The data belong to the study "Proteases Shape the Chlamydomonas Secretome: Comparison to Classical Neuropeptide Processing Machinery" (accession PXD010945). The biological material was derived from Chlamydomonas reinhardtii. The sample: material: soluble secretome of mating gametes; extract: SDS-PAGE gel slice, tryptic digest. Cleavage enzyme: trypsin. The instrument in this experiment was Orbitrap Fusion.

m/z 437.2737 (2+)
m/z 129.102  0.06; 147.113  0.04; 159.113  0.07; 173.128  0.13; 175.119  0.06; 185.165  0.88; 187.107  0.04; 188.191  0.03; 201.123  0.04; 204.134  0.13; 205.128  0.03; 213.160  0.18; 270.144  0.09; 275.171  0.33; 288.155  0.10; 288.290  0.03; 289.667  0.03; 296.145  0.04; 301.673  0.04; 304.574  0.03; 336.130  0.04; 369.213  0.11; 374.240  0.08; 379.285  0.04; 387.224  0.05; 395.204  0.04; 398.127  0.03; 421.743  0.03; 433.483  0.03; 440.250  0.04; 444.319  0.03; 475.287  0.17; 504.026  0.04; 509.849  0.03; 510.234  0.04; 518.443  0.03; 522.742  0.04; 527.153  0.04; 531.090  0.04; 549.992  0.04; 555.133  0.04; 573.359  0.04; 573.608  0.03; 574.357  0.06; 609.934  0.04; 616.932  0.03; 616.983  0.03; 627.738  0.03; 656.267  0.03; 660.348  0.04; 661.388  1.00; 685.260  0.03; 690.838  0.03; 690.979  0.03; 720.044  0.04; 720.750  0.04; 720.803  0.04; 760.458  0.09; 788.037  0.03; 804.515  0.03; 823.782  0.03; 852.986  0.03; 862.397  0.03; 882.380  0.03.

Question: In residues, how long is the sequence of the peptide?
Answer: Number of residues: 9.

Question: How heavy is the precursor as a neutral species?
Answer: Evaluating 2 × (m/z − 1.00728) gives 872.533 Da.

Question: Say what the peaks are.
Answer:
147.11  y_1
204.13  y_2
275.17  y_3
374.24  y_4
475.29  y_5
574.36  y_6
661.39  y_7
760.46  y_8
213.16  b_2
129.10  y_1-H2O
187.11  y_2-NH3
185.17  a_2
173.13  int VT-CO
201.12  int VT
270.14  int SVT-H2O
288.16  int SVT
387.22  int VSVT

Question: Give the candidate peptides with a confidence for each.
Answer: LVSVTVAGK (confidence 99%)

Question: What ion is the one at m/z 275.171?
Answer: Assignment for m/z 275.171: y_3, i.e. the last 3 residues (AGK), charge 1+.

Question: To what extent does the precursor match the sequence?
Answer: The error is -0.3 ppm relative to the theoretical m/z of 437.2738.